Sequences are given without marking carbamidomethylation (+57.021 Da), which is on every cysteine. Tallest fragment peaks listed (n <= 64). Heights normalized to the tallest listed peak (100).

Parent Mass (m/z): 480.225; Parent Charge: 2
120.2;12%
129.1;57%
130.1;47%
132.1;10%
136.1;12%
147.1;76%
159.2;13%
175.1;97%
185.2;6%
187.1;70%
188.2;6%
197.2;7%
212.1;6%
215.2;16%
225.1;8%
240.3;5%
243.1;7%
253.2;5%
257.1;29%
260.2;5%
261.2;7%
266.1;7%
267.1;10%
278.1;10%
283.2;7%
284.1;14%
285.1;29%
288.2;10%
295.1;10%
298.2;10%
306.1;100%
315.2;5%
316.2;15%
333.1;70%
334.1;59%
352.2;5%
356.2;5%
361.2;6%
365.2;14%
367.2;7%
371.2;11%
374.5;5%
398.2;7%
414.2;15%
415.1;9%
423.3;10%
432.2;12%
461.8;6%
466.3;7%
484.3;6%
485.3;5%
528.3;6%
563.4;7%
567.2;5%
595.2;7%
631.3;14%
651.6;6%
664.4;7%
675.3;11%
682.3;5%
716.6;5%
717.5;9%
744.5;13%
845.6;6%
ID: HFFYSMK (prob. 99%)
Modifications: none | Molecular formula: C47H62N10O10S | Theoretical neutral mass: 958.4371 Da | Organism: Homo sapiens
Annotation:
| m/z | ion |
|---|---|
| 147.1 | y1 |
| 278.1 | y2 |
| 365.2 | y3 |
| 528.3 | y4 |
| 675.3 | y5 |
| 285.1 | b2 |
| 432.2 | b3 |
| 595.2 | b4 |
| 298.2 | b4++ |
| 682.3 | b5 |
| 129.1 | y1-H2O |
| 260.2 | y2-H2O |
| 261.2 | y2-NH3 |
| 267.1 | b2-H2O |
| 414.2 | b3-H2O |
| 664.4 | b5-H2O |
| 257.1 | a2 |
| 120.2 | F immonium |
| 136.1 | Y immonium |

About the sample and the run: Taxonomy: Homo sapiens. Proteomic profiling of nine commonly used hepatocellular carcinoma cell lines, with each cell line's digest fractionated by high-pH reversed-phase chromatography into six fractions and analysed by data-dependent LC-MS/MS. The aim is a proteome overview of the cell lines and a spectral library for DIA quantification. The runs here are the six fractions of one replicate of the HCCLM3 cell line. Conditions of this sample: run type: fraction series; strain: HCCLM3; material: cultured cells; health: hepatocellular carcinoma; medium: DMEM with 10% fetal bovine serum; extract: whole-cell lysate tryptic peptides, high-pH reversed-phase fractionated; fraction: 6. Digestion of the proteins employed trypsin. Instrument: Q Exactive HF (fragmentation by HCD). Fragment masses are of low resolution, good to about 0.5 m/z.